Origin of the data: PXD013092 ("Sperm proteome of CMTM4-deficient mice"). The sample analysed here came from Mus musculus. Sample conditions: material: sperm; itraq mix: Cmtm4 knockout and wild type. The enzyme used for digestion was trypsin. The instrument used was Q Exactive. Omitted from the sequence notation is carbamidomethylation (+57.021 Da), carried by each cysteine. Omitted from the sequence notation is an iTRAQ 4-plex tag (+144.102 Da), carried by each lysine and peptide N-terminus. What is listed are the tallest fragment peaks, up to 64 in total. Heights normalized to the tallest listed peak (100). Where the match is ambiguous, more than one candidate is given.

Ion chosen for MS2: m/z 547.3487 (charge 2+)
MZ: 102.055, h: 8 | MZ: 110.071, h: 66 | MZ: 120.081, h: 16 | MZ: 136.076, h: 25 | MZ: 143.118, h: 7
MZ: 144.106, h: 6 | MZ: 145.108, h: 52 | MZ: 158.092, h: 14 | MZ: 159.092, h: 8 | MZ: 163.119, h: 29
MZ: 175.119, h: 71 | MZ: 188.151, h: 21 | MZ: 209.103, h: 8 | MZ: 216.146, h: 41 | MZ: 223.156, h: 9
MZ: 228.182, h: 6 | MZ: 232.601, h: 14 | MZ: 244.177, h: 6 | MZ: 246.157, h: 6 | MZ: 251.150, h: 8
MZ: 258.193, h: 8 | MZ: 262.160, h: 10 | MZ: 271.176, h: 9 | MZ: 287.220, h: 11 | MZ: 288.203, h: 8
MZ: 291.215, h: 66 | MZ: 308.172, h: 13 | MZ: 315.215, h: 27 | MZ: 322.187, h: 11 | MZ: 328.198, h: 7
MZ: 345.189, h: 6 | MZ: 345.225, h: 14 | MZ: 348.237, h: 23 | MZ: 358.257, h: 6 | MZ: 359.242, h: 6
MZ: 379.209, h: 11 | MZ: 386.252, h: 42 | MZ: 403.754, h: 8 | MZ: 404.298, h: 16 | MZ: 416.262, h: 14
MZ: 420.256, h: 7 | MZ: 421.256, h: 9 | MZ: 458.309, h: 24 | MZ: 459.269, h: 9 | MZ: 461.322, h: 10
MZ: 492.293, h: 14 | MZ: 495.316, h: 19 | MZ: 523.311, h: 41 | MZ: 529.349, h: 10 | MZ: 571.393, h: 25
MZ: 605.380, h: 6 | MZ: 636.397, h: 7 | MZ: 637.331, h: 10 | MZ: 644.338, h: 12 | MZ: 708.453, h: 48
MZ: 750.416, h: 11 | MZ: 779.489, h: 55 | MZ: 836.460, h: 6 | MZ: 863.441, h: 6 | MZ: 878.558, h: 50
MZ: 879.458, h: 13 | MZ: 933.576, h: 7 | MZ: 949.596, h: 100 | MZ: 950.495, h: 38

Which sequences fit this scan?
AVAHILGIR
P(correct): 99%
Lower-ranked matches: nothing close

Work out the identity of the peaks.
175.119 -> y1, 288.203 -> y2, 345.225 -> y3, 458.309 -> y4, 571.393 -> y5, 708.453 -> y6, 779.489 -> y7, 878.558 -> y8, 216.146 -> b1, 315.215 -> b2, 386.252 -> b3, 523.311 -> b4, 262.160 -> b4(2+), 636.397 -> b5, 403.754 -> b7(2+), 158.092 -> y1-NH3, 271.176 -> y2-NH3, 328.198 -> y3-NH3, 188.151 -> a1, 287.220 -> a2, 358.257 -> a3, 495.316 -> a4, 209.103 -> internal AH, 223.156 -> internal HI-CO, 251.150 -> internal HI, 308.172 -> internal VAH, 322.187 -> internal AHI, 421.256 -> internal VAHI, 110.071 -> H immonium, 145.108 -> tag ion

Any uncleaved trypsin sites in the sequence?
No.

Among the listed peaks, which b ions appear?
b1, b2, b3, b4, b5 and b7.